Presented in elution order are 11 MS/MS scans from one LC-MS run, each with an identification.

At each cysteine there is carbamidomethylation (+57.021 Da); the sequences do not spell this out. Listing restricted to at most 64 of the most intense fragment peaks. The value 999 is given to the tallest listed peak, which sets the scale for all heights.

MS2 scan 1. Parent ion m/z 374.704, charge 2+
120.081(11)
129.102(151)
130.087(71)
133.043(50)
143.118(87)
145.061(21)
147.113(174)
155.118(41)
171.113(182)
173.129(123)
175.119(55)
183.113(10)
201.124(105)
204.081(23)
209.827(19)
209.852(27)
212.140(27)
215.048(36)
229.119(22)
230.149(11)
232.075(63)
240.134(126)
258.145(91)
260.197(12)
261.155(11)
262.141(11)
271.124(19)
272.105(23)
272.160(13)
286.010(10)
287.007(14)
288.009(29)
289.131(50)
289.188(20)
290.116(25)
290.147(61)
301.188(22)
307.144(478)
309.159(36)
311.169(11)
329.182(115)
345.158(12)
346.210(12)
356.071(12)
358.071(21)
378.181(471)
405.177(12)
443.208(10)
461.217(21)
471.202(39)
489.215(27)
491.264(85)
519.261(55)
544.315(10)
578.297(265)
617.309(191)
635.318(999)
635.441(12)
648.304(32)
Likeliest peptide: IGSIACK - almost certain
Molecular formula: C31H57N9O10S
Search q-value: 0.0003
Species: Clostridioides difficile
Measured neutral mass: 747.393 Da
What each peak is: {"129.102": "y1-H2O", "130.087": "y1-NH3", "133.043": "Imm-C(cam)", "143.118": "a2", "145.061": "GS internal", "147.113": "y1", "171.113": "b2", "173.129": "SI-CO internal", "183.113": "SI-H2O internal", "201.124": "SI internal", "204.081": "AC-CO internal", "230.149": "a3", "232.075": "AC internal", "240.134": "b3-H2O", "258.145": "b3", "272.160": "SIA internal", "289.131": "y2-H2O", "290.116": "y2-NH3", "307.144": "y2", "309.159": "y6-H2O 2+", "329.182": "GSIA internal", "345.158": "IAC internal", "378.181": "y3", "491.264": "y4", "578.297": "y5", "617.309": "y6-H2O", "635.318": "y6"}

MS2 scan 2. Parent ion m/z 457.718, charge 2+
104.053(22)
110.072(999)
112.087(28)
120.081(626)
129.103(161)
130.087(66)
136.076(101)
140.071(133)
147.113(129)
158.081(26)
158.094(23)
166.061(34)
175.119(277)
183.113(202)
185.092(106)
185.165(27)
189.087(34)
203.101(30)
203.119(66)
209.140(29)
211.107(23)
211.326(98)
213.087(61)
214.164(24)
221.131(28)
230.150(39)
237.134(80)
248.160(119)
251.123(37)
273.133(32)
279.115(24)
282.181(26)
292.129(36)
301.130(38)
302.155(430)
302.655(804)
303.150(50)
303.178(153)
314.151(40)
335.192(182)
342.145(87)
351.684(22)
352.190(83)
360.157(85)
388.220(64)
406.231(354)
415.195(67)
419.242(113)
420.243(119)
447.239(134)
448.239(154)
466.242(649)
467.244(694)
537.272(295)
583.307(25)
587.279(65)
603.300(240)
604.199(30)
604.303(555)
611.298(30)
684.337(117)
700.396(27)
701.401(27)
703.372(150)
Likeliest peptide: ETFMASTK - almost certain
Molecular formula: C39H63N9O14S
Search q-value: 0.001
Species: Clostridioides difficile
Measured neutral mass: 913.421 Da
What each peak is: {"104.053": "Imm-M", "120.081": "Imm-F", "129.103": "y1-H2O", "130.087": "y1-NH3", "147.113": "y1", "203.101": "a2", "213.087": "b2-H2O", "230.150": "y2-H2O", "248.160": "y2", "335.192": "y3", "360.157": "b3-H2O", "388.220": "y4-H2O", "406.231": "y4", "537.272": "y5", "684.337": "y6"}

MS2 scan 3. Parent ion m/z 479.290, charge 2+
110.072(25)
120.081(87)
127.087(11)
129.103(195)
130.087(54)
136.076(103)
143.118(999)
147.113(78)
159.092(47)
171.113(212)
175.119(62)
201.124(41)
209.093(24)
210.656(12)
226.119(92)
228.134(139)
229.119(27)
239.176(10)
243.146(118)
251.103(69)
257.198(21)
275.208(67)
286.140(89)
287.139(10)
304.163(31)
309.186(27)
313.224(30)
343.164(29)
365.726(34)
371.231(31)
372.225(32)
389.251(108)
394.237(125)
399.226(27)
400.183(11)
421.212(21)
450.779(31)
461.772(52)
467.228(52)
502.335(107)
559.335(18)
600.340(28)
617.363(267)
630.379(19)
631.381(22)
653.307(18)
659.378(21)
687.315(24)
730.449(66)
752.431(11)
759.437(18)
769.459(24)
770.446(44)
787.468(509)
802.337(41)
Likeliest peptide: GLGLDINKK - almost certain
Molecular formula: C42H76N12O13
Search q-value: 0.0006
Species: Clostridioides difficile
Measured neutral mass: 956.565 Da
What each peak is: {"129.103": "y1-H2O", "130.087": "y1-NH3", "143.118": "a2", "147.113": "y1", "171.113": "b2", "201.124": "LD-CO internal", "228.134": "b3", "229.119": "LD internal", "243.146": "NK internal", "257.198": "y2-H2O", "275.208": "y2", "286.140": "GLD internal", "309.186": "y5 2+", "343.164": "DIN internal", "365.726": "y6 2+", "372.225": "y3-NH3", "389.251": "y3", "394.237": "y7 2+", "399.226": "LGLD internal", "450.779": "y8 2+", "502.335": "y4", "600.340": "y5-NH3", "617.363": "y5", "730.449": "y6", "769.459": "y7-H2O", "770.446": "y7-NH3", "787.468": "y7"}

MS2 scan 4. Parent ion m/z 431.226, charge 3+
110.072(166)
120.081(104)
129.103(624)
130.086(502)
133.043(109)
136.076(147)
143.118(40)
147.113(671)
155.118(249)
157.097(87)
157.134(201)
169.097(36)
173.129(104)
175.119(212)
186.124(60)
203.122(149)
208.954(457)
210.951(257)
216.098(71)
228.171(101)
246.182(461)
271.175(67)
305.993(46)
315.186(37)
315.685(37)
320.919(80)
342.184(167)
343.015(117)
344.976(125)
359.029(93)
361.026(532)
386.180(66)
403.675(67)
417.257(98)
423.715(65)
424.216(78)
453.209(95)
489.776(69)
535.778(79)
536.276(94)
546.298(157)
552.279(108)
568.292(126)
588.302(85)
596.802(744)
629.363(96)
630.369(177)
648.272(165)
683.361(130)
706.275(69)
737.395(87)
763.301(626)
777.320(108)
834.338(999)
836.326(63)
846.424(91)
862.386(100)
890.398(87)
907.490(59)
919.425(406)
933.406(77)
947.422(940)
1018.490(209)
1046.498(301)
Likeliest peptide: VGGDRFDDAIVK - almost certain
Molecular formula: C56H90N16O19
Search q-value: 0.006
Species: Clostridioides difficile
Measured neutral mass: 1290.656 Da
What each peak is: {"120.081": "Imm-F", "129.103": "a2", "130.086": "y1-NH3", "147.113": "y1", "157.097": "b2", "186.124": "a3", "228.171": "y2-H2O", "246.182": "y2", "386.180": "GGDR internal", "568.292": "y10 2+", "596.802": "y11 2+", "933.406": "b9", "1018.490": "a10", "1046.498": "b10"}
Likely co-fragmented peptide: LGTCLSQLYHENKR [z=4] - y1 175.119, y3 417.257, y4 546.298, y5 683.361, y6 846.424

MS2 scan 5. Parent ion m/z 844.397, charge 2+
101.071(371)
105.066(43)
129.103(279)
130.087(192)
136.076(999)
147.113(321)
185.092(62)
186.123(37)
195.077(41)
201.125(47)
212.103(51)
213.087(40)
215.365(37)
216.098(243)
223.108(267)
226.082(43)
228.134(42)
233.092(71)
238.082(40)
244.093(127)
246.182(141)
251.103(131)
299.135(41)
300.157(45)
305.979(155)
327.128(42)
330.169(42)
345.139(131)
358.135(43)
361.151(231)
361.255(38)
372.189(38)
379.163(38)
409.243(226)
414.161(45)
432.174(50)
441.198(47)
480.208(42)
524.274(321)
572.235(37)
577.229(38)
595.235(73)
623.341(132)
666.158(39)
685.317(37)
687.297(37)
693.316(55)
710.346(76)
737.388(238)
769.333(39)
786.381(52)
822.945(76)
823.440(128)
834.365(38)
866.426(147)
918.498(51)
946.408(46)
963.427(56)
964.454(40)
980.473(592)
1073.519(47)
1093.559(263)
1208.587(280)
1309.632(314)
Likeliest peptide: YSQTDINENVDYVK - almost certain
Molecular formula: C73H110N18O28
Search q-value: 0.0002
Species: Clostridioides difficile
Measured neutral mass: 1686.779 Da
What each peak is: {"101.071": "Imm-Q", "129.103": "y1-H2O", "130.087": "y1-NH3", "136.076": "Imm-Y", "147.113": "y1", "216.098": "SQ internal", "223.108": "a2", "226.082": "NE-H2O internal", "228.134": "IN internal", "233.092": "b2-H2O", "244.093": "NE internal", "246.182": "y2", "251.103": "b2", "330.169": "TDI internal", "345.139": "QTD internal", "358.135": "NEN internal", "361.151": "b3-H2O", "379.163": "b3", "409.243": "y3", "432.174": "SQTD internal", "480.208": "b4", "524.274": "y4", "577.229": "b5-H2O", "595.235": "b5", "623.341": "y5", "710.346": "y12-H2O 2+", "737.388": "y6", "866.426": "y7", "980.473": "y8", "1093.559": "y9", "1208.587": "y10", "1309.632": "y11"}

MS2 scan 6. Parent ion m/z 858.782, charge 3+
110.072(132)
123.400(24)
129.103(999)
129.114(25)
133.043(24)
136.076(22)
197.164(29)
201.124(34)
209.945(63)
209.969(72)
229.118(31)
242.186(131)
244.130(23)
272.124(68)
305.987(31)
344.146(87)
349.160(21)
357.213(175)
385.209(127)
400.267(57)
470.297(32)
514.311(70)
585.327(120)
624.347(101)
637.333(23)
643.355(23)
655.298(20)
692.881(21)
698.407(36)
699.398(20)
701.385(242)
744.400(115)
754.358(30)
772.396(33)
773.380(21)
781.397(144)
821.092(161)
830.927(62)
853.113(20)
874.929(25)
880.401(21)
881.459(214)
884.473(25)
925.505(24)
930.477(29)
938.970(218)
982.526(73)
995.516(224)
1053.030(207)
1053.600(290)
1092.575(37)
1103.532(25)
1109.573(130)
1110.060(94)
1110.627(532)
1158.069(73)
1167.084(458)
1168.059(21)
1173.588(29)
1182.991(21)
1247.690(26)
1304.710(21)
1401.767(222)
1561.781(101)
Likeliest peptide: IKDLDIDTVCPGHGPVLTENPRK - almost certain
Molecular formula: C111H184N32O36S
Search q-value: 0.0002
Species: Clostridioides difficile
Measured neutral mass: 2573.324 Da
What each peak is: {"110.072": "Imm-H", "129.103": "y1-H2O", "129.114": "Imm-R", "133.043": "Imm-C(cam)", "201.124": "TV internal", "229.118": "DL internal", "242.186": "b2", "244.130": "KD internal", "344.146": "DLD internal", "349.160": "PGHG internal", "357.213": "b3", "400.267": "y3", "470.297": "b4", "514.311": "y4", "585.327": "b5", "624.347": "y11 2+", "643.355": "y5", "698.407": "b6", "701.385": "y13 2+", "744.400": "y6", "772.396": "y14-H2O 2+", "781.397": "y14 2+", "821.092": "y22 3+", "830.927": "y15 2+", "853.113": "precursor-NH3 3+", "881.459": "y16 2+", "938.970": "y17 2+", "995.516": "y18 2+", "1053.030": "y19 2+", "1053.600": "y9", "1109.573": "y20 2+", "1110.627": "y10", "1158.069": "y21-H2O 2+", "1167.084": "y21 2+", "1173.588": "b10", "1247.690": "y11", "1304.710": "y12", "1401.767": "y13", "1561.781": "y14"}

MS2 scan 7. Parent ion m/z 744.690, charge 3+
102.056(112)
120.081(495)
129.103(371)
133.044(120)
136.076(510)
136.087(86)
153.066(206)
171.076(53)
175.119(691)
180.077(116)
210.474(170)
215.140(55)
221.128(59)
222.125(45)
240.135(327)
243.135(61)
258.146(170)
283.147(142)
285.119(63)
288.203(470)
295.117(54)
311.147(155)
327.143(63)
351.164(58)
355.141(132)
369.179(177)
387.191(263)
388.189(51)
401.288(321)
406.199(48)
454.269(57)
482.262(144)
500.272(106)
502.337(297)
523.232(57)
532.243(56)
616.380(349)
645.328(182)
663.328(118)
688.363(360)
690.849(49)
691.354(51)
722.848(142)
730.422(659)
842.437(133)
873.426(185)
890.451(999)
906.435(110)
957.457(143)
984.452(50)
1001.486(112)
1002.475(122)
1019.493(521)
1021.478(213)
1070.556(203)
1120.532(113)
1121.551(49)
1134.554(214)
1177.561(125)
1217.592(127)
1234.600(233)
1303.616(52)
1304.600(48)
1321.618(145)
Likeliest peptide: EKEIYFTSGGTECNNTIIR - almost certain
Molecular formula: C95H150N26O34S
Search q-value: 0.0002
Species: Clostridioides difficile
Measured neutral mass: 2231.048 Da
What each peak is: {"102.056": "a1", "120.081": "Imm-F", "133.044": "Imm-C(cam)", "136.076": "Imm-Y", "175.119": "y1", "215.140": "TI internal", "240.135": "b2-H2O", "243.135": "EI internal", "258.146": "b2", "288.203": "y2", "369.179": "b3-H2O", "387.191": "b3", "388.189": "EIY-H2O internal", "401.288": "y3", "406.199": "EIY internal", "482.262": "b4-H2O", "500.272": "b4", "502.337": "y4", "616.380": "y5", "645.328": "b5-H2O", "663.328": "b5", "730.422": "y6", "873.426": "y7-NH3", "890.451": "y7", "1001.486": "y8-H2O", "1002.475": "y8-NH3", "1019.493": "y8", "1120.532": "y9", "1177.561": "y10", "1234.600": "y11", "1303.616": "y12-H2O", "1304.600": "y12-NH3", "1321.618": "y12"}

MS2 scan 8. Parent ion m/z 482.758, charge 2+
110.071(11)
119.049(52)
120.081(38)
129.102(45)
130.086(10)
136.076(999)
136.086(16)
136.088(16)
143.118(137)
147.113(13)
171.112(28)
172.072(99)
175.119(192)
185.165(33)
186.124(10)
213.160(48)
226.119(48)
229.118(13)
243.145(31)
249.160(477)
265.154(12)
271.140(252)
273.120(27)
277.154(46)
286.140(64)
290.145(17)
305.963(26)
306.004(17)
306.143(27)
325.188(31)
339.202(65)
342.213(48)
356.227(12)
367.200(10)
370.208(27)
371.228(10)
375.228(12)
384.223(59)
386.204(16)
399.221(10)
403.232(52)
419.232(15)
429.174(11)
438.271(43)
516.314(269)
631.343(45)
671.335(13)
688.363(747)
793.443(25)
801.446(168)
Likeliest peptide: YLGDLLDR - almost certain
Molecular formula: C43H69N11O14
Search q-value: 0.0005
Species: Clostridioides difficile
Measured neutral mass: 963.501 Da
What each peak is: {"136.076": "Imm-Y", "143.118": "LG-CO internal", "171.112": "LG internal", "175.119": "y1", "229.118": "DL internal", "249.160": "a2", "273.120": "y2-NH3", "277.154": "b2", "286.140": "LGD internal", "290.145": "y2", "386.204": "y3-NH3", "399.221": "LGDL internal", "403.232": "y3", "516.314": "y4", "631.343": "y5", "671.335": "y6-NH3", "688.363": "y6", "801.446": "y7"}

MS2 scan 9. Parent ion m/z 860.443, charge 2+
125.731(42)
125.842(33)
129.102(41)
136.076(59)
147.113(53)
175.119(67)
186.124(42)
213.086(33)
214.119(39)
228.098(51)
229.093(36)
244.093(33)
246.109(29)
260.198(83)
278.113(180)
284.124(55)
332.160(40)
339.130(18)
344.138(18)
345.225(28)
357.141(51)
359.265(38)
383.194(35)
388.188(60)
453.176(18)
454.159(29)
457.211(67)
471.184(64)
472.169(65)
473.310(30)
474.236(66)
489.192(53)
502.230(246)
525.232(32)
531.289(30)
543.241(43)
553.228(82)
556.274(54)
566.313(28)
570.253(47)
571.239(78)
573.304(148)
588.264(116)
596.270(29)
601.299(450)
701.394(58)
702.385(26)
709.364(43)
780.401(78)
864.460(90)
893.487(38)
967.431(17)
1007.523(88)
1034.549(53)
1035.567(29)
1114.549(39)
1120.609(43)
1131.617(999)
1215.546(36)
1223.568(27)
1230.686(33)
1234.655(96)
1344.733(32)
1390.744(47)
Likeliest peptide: NNTGVNLNLALNYGSR - highly likely
Molecular formula: C72H118N24O25
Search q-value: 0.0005
Species: Clostridioides difficile
Measured neutral mass: 1718.871 Da
What each peak is: {"136.076": "Imm-Y", "175.119": "y1", "229.093": "b2", "709.364": "y6", "780.401": "y7", "893.487": "y8", "1007.523": "y9", "1120.609": "y10", "1234.655": "y11", "1390.744": "y13"}
Likely co-fragmented peptide: SGTENVPGIYGLGEAVR [z=2] - b3 246.109, y3 345.225, b5 489.192, y5 531.289, b6 588.264, y7 701.394, y8 864.460, y11 1131.617, y12 1230.686, y13 1344.733

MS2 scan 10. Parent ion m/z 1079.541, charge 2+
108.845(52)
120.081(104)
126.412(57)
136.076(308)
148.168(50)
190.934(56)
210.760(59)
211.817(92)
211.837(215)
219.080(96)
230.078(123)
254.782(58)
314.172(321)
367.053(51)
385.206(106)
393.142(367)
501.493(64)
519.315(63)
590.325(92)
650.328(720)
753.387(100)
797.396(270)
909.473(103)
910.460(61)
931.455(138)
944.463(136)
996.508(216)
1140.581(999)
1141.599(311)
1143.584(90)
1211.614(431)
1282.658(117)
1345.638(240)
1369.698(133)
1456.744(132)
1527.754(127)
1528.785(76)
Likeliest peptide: VVDVAM[+15.9949]ASSAAPVFFPTYNR - almost certain
Molecular formula: C98H148N24O29S
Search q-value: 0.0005
Species: Clostridioides difficile
Measured neutral mass: 2157.067 Da
What each peak is: {"120.081": "Imm-F", "136.076": "Imm-Y", "219.080": "AM[+15.9949] internal", "314.172": "b3", "385.206": "VDVA internal", "393.142": "M[+15.9949]ASS internal", "650.328": "y5", "797.396": "y6", "944.463": "y7", "1140.581": "y9", "1211.614": "y10", "1282.658": "y11", "1369.698": "y12", "1456.744": "y13", "1527.754": "y14"}

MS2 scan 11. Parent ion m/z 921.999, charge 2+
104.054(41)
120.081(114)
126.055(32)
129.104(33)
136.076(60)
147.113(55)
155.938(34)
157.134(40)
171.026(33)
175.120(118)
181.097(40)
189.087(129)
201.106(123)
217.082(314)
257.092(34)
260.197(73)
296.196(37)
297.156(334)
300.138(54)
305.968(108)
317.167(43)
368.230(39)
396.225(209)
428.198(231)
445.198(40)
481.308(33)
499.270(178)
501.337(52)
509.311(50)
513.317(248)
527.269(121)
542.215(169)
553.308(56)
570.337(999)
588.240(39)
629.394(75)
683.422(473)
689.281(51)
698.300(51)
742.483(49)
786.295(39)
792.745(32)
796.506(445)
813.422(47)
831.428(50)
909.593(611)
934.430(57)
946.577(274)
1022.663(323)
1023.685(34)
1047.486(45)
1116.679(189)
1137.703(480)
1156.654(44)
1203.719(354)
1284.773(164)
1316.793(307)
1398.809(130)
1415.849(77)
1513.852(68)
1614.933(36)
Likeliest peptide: SELDNFDILLLGPQLR - almost certain
Molecular formula: C83H135N21O26
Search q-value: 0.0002
Species: Clostridioides difficile
Measured neutral mass: 1841.983 Da
What each peak is: {"120.081": "Imm-F", "175.120": "y1", "189.087": "a2", "217.082": "b2", "396.225": "LGPQ internal", "445.198": "b4", "513.317": "y4", "542.215": "b5-NH3", "553.308": "y5-NH3", "570.337": "y5", "683.422": "y6", "689.281": "b6-NH3", "796.506": "y7", "909.593": "y8", "934.430": "b8", "1022.663": "y9", "1047.486": "b9", "1137.703": "y10", "1284.773": "y11", "1398.809": "y12", "1513.852": "y13"}
Likely co-fragmented peptide: MPAQVLSGIGFLGAGAILK [z=2] - y1 147.113, y2 260.197, b3 300.138, b4 428.198, b5 527.269, y8 742.483, y10 946.577, y12 1116.679, y13 1203.719, y14 1316.793

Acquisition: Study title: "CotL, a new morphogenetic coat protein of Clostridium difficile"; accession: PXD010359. Biological source: Clostridioides difficile 630. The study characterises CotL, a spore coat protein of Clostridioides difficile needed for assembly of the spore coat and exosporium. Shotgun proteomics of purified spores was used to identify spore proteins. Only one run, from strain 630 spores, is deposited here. Recorded for this sample: strain: 630; material: spores; extract: total spore proteins, urea 8 M. Enzymatic digestion was performed using trypsin. MS/MS on Q Exactive HF, fragmentation by HCD.